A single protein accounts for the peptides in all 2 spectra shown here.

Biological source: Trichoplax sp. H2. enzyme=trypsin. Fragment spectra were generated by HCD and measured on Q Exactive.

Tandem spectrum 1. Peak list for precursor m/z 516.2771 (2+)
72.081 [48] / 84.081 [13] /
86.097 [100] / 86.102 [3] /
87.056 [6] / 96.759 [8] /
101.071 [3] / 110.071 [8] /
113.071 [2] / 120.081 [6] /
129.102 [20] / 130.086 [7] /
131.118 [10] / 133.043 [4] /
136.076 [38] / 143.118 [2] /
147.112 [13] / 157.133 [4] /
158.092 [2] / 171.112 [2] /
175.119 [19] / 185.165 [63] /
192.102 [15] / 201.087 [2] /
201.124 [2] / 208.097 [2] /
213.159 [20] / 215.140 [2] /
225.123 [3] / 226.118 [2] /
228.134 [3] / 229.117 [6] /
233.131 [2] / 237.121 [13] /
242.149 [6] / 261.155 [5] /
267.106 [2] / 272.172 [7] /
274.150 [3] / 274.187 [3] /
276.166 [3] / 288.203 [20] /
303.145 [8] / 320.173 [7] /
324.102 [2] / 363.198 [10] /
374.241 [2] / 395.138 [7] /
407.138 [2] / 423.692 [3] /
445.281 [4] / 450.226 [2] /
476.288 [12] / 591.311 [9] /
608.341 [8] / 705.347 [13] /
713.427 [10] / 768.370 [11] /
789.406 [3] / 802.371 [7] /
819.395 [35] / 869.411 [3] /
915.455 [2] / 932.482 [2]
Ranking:
  VLNNDLSTR (very strong, 99%)
Interpreted peaks: 72.081 immonium V | 86.097 immonium L/I | 87.056 immonium N | 158.092 y1-NH3 | 175.119 y1 | 185.165 a2 | 201.124 internal-LS | 213.159 b2 | 228.134 internal-LN | 229.117 internal-DL | 276.166 y2 | 363.198 y3 | 591.311 y5 | 705.347 y6 | 802.371 y7-NH3 | 819.395 y7 | 915.455 y8-NH3 | 932.482 y8

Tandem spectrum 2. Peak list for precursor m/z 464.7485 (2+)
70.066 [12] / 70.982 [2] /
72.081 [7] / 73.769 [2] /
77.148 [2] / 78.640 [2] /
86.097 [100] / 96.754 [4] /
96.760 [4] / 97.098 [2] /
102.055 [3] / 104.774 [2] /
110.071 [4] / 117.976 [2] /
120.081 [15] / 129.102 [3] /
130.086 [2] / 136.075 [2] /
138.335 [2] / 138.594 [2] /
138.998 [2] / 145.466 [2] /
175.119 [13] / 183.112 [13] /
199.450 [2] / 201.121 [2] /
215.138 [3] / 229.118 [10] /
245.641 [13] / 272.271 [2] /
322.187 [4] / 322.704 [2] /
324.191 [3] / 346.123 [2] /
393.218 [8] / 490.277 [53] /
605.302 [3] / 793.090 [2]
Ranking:
  (pyro)-QVLDPAFR (very strong, 98%)
Interpreted peaks: 70.066 immonium P | 72.081 immonium V | 86.097 immonium L/I | 120.081 immonium F | 175.119 y1 | 183.112 a2 | 201.121 internal-LD-CO | 229.118 internal-LD | 245.641 y4++ | 322.187 y2 | 324.191 b3 | 490.277 y4 | 605.302 y5

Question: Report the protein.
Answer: Elongation factor 1-gamma (TRIADDRAFT_63207, B3RJK0, Trichoplax adhaerens).

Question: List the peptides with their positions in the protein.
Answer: VLNNDLSTR (156-164), QVLDPAFR (189-196).

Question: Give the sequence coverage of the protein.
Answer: In residues: 17 of 446, or 4%.